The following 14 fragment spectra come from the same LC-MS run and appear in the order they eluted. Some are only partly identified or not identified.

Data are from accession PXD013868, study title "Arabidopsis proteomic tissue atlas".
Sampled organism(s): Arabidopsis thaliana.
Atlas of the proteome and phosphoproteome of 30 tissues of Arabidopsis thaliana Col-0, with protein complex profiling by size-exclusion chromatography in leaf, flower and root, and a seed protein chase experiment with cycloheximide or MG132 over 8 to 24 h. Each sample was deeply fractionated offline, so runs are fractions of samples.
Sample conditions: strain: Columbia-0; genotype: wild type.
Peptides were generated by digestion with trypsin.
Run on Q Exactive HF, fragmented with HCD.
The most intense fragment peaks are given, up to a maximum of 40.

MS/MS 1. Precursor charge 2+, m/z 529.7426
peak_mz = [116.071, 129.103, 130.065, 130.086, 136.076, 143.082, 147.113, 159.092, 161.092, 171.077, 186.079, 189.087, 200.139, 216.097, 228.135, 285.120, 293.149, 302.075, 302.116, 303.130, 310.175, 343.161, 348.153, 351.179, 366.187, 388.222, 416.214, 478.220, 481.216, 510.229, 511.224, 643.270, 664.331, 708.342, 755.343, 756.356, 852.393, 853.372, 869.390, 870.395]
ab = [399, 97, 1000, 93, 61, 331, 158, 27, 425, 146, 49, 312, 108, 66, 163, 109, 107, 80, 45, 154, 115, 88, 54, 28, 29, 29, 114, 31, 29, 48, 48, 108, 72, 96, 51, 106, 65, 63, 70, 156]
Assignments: y1 +K = 147.113, y2 +Y = 310.175, y4 +DW[Dioxidation] = 643.270, y5 +L = 756.356, y6 +N = 870.395, b2 +ST = 189.087, b3 +N = 303.130, b4 +L = 416.214, y1-H2O = 129.103, y1-NH3 = 130.086, y2-NH3 = 293.149, y3-NH3 = 511.224, y6-H2O = 852.393, y6-NH3 = 853.372, b2-H2O = 171.077, b3-H2O = 285.120, a2 = 161.092, a4 = 388.222, int. NL-CO = 200.139, int. TN = 216.097, int. NL = 228.135, int. NLD = 343.161, immonium Y = 136.076, immonium W = 159.092
Best match: STNLDW[Dioxidation]YK, probability 0.90
Precursor mass error: -0.9 ppm

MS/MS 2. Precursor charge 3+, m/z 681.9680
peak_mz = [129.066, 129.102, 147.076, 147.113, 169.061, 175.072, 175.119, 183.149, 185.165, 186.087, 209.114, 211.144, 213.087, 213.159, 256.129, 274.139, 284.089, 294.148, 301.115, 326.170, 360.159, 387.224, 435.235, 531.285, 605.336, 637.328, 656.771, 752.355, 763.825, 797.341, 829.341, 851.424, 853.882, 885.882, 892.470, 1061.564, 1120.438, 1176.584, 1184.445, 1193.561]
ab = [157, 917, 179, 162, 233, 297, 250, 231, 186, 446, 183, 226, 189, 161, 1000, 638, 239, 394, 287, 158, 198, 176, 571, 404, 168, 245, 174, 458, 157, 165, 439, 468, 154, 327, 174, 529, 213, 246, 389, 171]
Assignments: y1 +K = 147.113, y2 +M[Oxidation] = 294.148, y9 = 1184.445, y10++ +K = 656.771, y12++ +DV = 763.825, y13++ +M = 829.341, y14++ +L = 885.882, b2 +SS = 175.072, b3 +V = 274.139, b4 +L = 387.224, y1-H2O = 129.102, y9-CH4SO = 1120.438, y13-CH4SO++ = 797.341, y14-CH4SO++ = 853.882, b3-H2O = 256.129, a2 = 147.076, int. LMD = 360.159
Best match: SSVLMDVKPW[Dioxidation]DDETDM[Oxidation]K, probability 0.80

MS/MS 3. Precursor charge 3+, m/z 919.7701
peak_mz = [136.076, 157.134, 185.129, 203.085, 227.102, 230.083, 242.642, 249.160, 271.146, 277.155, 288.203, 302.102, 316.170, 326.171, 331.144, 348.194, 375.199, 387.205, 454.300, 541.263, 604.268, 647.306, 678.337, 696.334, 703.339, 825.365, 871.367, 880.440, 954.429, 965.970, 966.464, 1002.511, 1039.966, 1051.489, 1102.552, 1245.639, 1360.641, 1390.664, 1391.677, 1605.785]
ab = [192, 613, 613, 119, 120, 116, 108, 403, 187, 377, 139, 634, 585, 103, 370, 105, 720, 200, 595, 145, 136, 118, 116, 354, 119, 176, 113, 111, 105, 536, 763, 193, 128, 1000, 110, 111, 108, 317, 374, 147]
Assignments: y3 +ERA = 375.199, y5 +ND = 604.268, y6 +V = 703.339, y8 +NH = 954.429, y9 +P = 1051.489, y11++ +EI = 647.306, y12 +P = 1390.664, y14 +SQ = 1605.785, y17++ +PLD = 965.970, b2 +AI = 185.129, b3 +M = 316.170, b4 +A = 387.205, b6 +QY = 678.337, b7 +M[Oxidation] = 825.365, a2 = 157.134, int. MA = 203.085, int. PE = 227.102, int. PLD = 326.171, int. MAQ = 331.144, int. PLDSQ = 541.263, immonium Y = 136.076, y17++ isotope = 966.464, y12 isotope = 1391.677
Best match: AIMAQYM[Oxidation]PLDSQPEIPNHVNDERA via the M+2 peak, probability 0.98

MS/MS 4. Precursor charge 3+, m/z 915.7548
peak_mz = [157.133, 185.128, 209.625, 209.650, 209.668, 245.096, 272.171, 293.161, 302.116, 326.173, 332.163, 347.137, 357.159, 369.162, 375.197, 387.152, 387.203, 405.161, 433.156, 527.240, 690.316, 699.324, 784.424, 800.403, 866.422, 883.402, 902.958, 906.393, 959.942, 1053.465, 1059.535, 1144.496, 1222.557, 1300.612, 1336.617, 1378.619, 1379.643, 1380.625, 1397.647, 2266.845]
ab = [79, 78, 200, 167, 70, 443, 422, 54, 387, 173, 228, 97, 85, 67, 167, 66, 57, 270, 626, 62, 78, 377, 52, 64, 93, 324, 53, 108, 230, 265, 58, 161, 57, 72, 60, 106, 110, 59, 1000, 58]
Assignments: y3 +ERA = 375.197, y9 = 1053.465, y9++ = 527.240, y12 +PEV = 1378.619, y17++ = 959.942, y23++ = 1336.617, b2 +AI = 185.128, b3 +M[Oxidation] = 332.163, a2 = 157.133
Best match: AIM[Oxidation]AQYMPLDSQPEVPNHTNDERA via the M+2 peak, probability 0.65 or AIMAQYM[Oxidation]PLDSQPEVPNHTNDERA via the M+2 peak, probability 0.25

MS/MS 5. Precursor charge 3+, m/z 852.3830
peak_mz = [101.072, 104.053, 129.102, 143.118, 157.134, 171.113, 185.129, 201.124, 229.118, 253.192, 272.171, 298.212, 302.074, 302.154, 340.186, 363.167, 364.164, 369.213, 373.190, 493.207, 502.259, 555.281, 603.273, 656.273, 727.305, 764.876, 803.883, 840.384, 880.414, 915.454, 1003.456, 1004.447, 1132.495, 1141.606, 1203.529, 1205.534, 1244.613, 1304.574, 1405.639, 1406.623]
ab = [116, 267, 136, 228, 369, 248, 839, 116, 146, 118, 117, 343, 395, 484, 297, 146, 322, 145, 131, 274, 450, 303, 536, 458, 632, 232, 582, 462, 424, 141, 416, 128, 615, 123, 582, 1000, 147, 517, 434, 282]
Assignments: y11 = 1205.534, y11++ = 603.273, y16++ = 880.414, b2 +GI = 171.113, b3 +M = 302.154, b4 +A = 373.190, y2-H2O = 229.118, b22-H2O++ = 1203.529, a2 = 143.118, int. PLE = 340.186, int. PLESQ = 555.281, immonium Q = 101.072, immonium M = 104.053
Best match: GIMAQ[Deamidated]YMPLESQPPNTSGHHMDI, probability 0.40 or GIMAQYMPLESQPPNTSGHHMDI via the M+1 peak, probability 0.15

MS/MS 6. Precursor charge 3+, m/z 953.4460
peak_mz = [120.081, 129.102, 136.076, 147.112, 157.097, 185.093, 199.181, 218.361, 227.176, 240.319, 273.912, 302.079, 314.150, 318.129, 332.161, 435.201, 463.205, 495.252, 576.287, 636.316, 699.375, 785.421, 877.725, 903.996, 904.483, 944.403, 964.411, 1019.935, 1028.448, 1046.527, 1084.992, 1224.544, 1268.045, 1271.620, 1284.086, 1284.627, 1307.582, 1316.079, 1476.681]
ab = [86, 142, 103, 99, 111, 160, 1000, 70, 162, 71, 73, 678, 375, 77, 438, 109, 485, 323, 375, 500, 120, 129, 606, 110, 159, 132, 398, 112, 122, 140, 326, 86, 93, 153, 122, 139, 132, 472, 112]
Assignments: y1 +K = 147.112, y4 +YGQ = 495.252, y19++ = 964.411, y20++ +Q = 1028.448, y21++ +I = 1084.992, y25++ = 1316.079, y25+++ = 877.725, b2 +II = 227.176, y1-H2O = 129.102, y20-NH3++ = 1019.935, y25-CH4SO++ = 1284.086, y25-NH3++ = 1307.582, a2 = 199.181, int. PSF-H2O = 314.150, int. PSF = 332.161, int. PSFMI = 576.287, immonium F = 120.081, immonium Y = 136.076
Best match: IIPSFMIQGGDFTHGNGM[Oxidation]GGESIYGQK via the M+1 peak, probability 0.60

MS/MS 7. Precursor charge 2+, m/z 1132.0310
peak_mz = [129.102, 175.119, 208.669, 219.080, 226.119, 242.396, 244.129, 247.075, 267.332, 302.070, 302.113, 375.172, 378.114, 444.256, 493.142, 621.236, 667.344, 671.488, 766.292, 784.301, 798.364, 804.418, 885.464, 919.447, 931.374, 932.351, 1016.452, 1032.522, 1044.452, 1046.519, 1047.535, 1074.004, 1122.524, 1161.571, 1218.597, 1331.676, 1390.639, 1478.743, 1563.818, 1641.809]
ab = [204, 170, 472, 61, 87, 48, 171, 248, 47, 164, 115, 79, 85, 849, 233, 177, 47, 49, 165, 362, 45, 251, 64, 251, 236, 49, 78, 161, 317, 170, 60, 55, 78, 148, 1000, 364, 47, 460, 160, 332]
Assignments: y1 +R = 175.119, y4 +PAT = 444.256, y8 = 804.418, y9 +D = 919.447, y10 +I = 1032.522, y11 +E = 1161.571, y12 +G = 1218.597, y13 +I = 1331.676, y14 +F = 1478.743, y15 +Y = 1641.809, y16++ +K = 885.464, y19++ +MMD = 1074.004, b2 +DM = 247.075, b3 +M = 378.114, b4 +D = 493.142, b5 +K = 621.236, b6 +Y = 784.301, b7 +F = 931.374, b8 +I = 1044.452, b6-H2O = 766.292, a2 = 219.080, a8 = 1016.452, precursor-H2O++ = 1122.524, int. DK = 244.129, int. MDK = 375.172
Best match: DMMDKYFIGEIDSSSVPATR via the M+1 peak, probability 0.99
Taxon: Arabidopsis thaliana

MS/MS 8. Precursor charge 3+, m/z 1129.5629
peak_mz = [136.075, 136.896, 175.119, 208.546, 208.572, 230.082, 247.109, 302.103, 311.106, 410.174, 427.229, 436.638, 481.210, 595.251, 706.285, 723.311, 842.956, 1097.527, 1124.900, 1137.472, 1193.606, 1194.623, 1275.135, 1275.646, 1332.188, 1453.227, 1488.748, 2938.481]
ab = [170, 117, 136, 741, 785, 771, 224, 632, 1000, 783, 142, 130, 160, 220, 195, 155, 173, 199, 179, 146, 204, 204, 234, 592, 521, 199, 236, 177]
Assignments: y1 +R = 175.119, y15++ = 842.956, y21++ = 1193.606, y22++ +Y = 1275.135, b2 +YM[Oxidation] = 311.106, b3 +V = 410.174, b4 +A = 481.210, b5 +N = 595.251, b6 +Q = 723.311, b2-CH4SO = 247.109, b6-NH3 = 706.285, int. ANQL = 427.229, immonium Y = 136.075, y22++ isotope = 1275.646
Best match: YM[Oxidation]VANQLYELC[Carbamidomethyl]EAVGPEPTRTELVPAYVR via the M+2 peak, probability 0.85

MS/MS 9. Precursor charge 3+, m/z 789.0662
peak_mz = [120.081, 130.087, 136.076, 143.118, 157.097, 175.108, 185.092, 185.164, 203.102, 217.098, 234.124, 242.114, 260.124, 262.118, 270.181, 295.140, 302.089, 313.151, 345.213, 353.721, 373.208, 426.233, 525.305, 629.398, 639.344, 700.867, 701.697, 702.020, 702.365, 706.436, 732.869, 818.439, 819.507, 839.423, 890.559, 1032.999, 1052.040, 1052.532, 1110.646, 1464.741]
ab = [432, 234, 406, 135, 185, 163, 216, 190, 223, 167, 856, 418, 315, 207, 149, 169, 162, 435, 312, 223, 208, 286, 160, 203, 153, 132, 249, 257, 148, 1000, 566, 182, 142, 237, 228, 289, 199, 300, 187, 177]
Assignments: y6 = 818.439, y12 = 1464.741, y12++ = 732.869, y14++ +VN = 839.423, y18++ = 1052.040, y18+++ = 701.697, b2 +NF = 262.118, y12-CH4SO++ = 700.867, a2 = 234.124, int. PSQ-H2O = 295.140, int. PSQ = 313.151, int. PSQI = 426.233, int. PSQIV = 525.305, int. PSQIVN = 639.344, immonium F = 120.081, immonium Y = 136.076
Best match: NFPSQIVNPGESYLHVM[Oxidation]LFR via the M+1 peak, probability 0.60

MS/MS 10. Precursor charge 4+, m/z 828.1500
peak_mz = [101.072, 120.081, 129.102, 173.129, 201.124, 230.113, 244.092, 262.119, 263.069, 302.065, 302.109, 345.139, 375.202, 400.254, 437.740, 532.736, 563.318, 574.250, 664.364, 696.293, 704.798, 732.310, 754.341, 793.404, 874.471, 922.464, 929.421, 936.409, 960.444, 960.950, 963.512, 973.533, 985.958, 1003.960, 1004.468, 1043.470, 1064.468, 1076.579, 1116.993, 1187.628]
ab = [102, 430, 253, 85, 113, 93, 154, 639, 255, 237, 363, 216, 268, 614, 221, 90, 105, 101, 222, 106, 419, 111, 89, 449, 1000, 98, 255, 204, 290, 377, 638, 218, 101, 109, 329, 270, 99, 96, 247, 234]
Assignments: y4 = 400.254, y5 +Y = 563.318, y6 +T = 664.364, y7 +E = 793.404, y9 +GL = 963.512, b16++ = 929.421, b17++ +I = 985.958, b18++ +D = 1043.470, b19++ +M[Oxidation] = 1116.993, y1-H2O = 129.102, immonium F = 120.081
Best match: MKNNAIVC[Carbamidomethyl]NIGHFDNEIDM[Oxidation]LGLETYPGVK via the M+1 peak, probability 0.90

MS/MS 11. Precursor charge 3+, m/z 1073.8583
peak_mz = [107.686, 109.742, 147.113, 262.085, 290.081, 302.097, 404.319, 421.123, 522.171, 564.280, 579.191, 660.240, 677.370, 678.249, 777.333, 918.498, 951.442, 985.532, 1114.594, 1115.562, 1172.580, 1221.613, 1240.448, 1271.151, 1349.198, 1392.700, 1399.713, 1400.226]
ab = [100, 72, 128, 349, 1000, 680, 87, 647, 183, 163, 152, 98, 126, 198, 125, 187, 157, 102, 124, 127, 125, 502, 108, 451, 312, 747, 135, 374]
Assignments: y1 +K = 147.113, y5 = 564.280, y6 +I = 677.370, y13 = 1392.700, y22++ = 1114.594, y24++ +VD = 1221.613, y25++ +V = 1271.151, y27++ +GV = 1349.198, y28++ +T = 1399.713, b2 +C[Carbamidomethyl]E = 290.081, b3 +M = 421.123, b4 +T = 522.171, b5 +G = 579.191, b6 +V = 678.249, b7 +V = 777.333, b6-H2O = 660.240, a2 = 262.085, y28++ isotope = 1400.226
Best match: C[Carbamidomethyl]EMTGVVVDVGDGATHVVPVAEGYVIGSC[Carbamidomethyl]IK via the M+1 peak, probability 0.90
Taxon: Arabidopsis thaliana

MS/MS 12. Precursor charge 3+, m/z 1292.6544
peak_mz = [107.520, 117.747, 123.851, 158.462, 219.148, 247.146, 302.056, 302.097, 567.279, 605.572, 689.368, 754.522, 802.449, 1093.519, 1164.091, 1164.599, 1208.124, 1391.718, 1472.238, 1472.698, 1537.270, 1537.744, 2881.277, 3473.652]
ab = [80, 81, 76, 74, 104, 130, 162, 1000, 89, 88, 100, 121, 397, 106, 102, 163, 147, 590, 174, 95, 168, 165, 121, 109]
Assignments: y5 = 567.279, y22++ = 1164.091, y27++ = 1391.718, y29++ +MC[Carbamidomethyl] = 1537.270, b2 +FV = 247.146, b7 = 689.368, b8 +I = 802.449, b10 +MC[Carbamidomethyl] = 1093.519, a2 = 219.148, y22++ isotope = 1164.599
Best match: FVLSGANIMC[Carbamidomethyl]PGLTSPGGVLDQEVEAERPVAIYAEGK via the M+1 peak, probability 0.55 or FVLSGANIMC[Carbamidomethyl]PGLTSPGGVLDQ[Deamidated]EVEAERPVAIYAEGK, probability 0.05

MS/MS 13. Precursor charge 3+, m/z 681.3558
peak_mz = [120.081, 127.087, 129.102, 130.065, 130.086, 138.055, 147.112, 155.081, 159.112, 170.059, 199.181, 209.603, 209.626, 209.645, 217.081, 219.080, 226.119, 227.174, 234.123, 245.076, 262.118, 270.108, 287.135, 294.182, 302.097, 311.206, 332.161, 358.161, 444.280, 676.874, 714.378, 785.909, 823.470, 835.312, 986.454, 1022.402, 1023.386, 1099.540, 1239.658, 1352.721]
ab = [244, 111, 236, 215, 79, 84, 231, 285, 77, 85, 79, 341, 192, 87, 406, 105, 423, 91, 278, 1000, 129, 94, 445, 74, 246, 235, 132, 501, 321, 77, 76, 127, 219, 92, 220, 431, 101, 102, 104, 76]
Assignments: y1 +K = 147.112, y4 +PVT = 444.280, y7 +IEH = 823.470, y11 = 1239.658, y12++ +I = 676.874, y14++ +AM[Oxidation] = 785.909, b2 +DE = 245.076, b3 +L = 358.161, y1-H2O = 129.102, y1-NH3 = 130.086, a2 = 217.081, int. IAM[Oxidation] = 332.161
Best match: DELIAM[Oxidation]ITDSIIEHPVTK via the M+1 peak, probability 0.90

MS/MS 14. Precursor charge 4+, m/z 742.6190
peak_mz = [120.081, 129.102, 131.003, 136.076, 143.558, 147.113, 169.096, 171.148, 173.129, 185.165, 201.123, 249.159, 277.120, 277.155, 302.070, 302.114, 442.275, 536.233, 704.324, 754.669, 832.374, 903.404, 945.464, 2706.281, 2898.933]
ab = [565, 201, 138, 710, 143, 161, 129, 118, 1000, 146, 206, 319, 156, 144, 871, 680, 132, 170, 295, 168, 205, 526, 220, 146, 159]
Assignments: y1 +K = 147.113, y8 = 832.374, y9 +A = 903.404, b4 = 536.233, b6 +PA = 704.324, b8 +IQ = 945.464, y1-H2O = 129.102, immonium F = 120.081, immonium Y = 136.076
Best match: KEDYPAIQFEAAWALTNIASGTSDHTK via the M+3 peak, probability 0.60